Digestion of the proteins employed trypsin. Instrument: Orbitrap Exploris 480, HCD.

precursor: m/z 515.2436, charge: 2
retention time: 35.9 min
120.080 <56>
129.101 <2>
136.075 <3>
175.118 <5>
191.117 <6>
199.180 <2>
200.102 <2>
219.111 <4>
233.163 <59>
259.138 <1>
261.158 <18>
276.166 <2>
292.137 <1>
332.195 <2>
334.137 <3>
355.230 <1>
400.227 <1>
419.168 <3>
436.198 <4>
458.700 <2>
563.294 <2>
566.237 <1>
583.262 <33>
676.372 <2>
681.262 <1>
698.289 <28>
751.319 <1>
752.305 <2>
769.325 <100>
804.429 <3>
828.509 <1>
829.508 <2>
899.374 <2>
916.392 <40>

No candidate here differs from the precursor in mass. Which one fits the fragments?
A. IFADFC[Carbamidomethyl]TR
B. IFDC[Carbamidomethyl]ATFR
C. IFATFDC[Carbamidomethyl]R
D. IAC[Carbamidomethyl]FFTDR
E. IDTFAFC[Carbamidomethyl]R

A
Matches among the b and y ions: 11 for A, 5 for B, 7 for C, 3 for D and 3 for E.

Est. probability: 99%
Interpreted peaks:
ion	m/z
imm(F)	120.080
y1	175.118
internal FA-CO	191.117
internal FA	219.111
a2	233.163
y2-NH3	259.138
b2	261.158
y2	276.166
y4++	292.137
b3	332.195
internal FAD	334.137
y3-NH3	419.168
y3	436.198
y7++	458.700
y4-NH3	566.237
y4	583.262
y5-NH3	681.262
y5	698.289
y6-H2O	751.319
y6-NH3	752.305
y6	769.325
y7-NH3	899.374
y7	916.392